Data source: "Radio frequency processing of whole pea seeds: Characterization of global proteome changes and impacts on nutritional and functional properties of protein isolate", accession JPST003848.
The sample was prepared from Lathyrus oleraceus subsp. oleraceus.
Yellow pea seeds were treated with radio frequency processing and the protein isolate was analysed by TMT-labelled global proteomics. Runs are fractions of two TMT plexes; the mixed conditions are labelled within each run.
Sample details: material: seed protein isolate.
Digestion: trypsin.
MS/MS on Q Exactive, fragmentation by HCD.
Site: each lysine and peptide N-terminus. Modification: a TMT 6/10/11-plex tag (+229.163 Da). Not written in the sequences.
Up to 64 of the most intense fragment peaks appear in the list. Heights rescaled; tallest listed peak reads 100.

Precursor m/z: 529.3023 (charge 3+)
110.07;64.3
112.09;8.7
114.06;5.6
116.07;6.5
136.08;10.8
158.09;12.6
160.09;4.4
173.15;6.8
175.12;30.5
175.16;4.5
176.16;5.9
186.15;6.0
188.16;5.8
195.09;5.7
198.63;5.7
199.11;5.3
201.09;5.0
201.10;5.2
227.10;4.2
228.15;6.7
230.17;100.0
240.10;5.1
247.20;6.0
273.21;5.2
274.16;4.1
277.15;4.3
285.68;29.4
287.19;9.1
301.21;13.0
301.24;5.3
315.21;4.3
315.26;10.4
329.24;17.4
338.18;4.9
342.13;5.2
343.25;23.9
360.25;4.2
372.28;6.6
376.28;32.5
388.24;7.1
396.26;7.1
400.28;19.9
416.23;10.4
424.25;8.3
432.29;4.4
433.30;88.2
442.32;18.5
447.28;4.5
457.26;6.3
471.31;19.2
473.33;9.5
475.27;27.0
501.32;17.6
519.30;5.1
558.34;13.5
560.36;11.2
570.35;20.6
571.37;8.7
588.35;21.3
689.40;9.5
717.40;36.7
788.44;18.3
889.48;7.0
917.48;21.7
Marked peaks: 230.17: whole tag | 433.30: y2 | 110.07: imm(H) | 717.40: b5 | 376.28: y1 | 285.68: y3++ | 475.27: b3 | 917.48: b7 | 588.35: b4 | 570.35: y3 | 788.44: b6 | 560.36: a4 | 689.40: a5 | 287.19: b1 | 388.24: b2 | 889.48: a7 | 457.26: b3-H2O | 195.09: internal HG | 201.09: internal EA | 447.28: a3 | 360.25: a2
Top candidate: GTSIEAEVHGK
Confidence: 0.99
Error: -1.7 ppm
Share of listed intensity explained: 57%
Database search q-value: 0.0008
Protein: Uncharacterized protein (KIW84_040508, A0A9D5AN37)
Protein positions: 240-250
Protein's organism: Pisum sativum